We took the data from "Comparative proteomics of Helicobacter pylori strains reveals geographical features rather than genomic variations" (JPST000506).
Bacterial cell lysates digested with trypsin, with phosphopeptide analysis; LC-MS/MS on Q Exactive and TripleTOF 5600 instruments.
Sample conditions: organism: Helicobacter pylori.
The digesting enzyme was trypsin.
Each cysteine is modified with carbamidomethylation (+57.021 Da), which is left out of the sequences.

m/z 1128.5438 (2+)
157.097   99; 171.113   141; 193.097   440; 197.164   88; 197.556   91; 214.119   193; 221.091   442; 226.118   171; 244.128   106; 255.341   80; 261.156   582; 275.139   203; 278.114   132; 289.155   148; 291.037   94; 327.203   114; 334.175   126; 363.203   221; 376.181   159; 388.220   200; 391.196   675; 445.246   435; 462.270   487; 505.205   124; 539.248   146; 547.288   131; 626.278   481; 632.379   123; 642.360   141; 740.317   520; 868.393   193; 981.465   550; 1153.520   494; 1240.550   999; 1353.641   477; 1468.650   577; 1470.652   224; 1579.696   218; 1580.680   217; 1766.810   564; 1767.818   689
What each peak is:
mz,ion
261.16,y2
376.18,y3
539.25,y4
626.28,y5
740.32,y6
868.39,y7
981.47,y8
1153.52,y10
1240.55,y11
1353.64,y12
1468.65,y13
1766.81,y16
221.09,b2
334.18,b3
391.20,b4
547.29,b6
244.13,y2-NH3
1579.70,y14-NH3
642.36,b7-H2O
193.10,a2
363.20,a4
157.10,GV internal
171.11,LG internal
214.12,GVG internal
327.20,LGVG internal
1767.82,y16 isotope
Possible peptides:
1. GYLGVGLQDLSGDLQNSYDNK (99%)
Modified residues: none
Monoisotopic mass: 2255.0706 Da
Precursor mass error: +1.1 ppm
Explained intensity: 77%
Bond coverage: 16 of 20
Neutral mass: 2255.073 Da
Stretches of unproven order: G1-Y2, L7-Q8, G12-D13, N20-K21